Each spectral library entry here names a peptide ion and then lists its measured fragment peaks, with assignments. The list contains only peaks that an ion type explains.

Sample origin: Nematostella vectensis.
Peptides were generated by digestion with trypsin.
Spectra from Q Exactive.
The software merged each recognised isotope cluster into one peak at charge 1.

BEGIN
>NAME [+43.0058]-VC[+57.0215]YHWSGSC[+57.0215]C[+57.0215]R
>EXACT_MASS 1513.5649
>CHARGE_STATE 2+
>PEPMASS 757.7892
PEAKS
110.072 | 348 H immonium; 112.087 | 28 R-NH3 immonium
115.087 | 51 a1; 133.043 | 202 C(cam) immonium
136.076 | 537 Y immonium; 143.081 | 39 b1
157.108 | 13 y1-H2O; 158.093 | 30 y1-NH3
175.119 | 72 y1; 273.134 | 77 internal YH-CO
296.150 | 42 internal HW-CO; 301.130 | 82 internal YH
303.112 | 286 b2; 318.123 | 25 y2-NH3
324.145 | 74 internal HW; 335.148 | 15 y2
461.161 | 80 internal C[+57.0215]YH; 466.176 | 40 b3
487.211 | 11 internal YHW; 495.184 | 30 y3
575.239 | 125 a4; 582.210 | 37 y4
603.232 | 220 b4; 639.233 | 208 y5
677.748 | 14 y10-H2O 2+; 726.266 | 840 y6
748.783 | 25 precursor-H2O 2+; 761.320 | 49 a5
789.314 | 68 b5; 876.337 | 13 b6
894.339 | 13 y7-H2O; 895.323 | 31 y7-NH3
912.343 | 988 y7; 1031.394 | 42 y8-H2O
1049.403 | 935 y8; 1212.464 | 355 y9
1355.475 | 46 y10-NH3; 1372.496 | 490 y10
1514.568 | 1000 precursor
END
Reliability: probable, 85%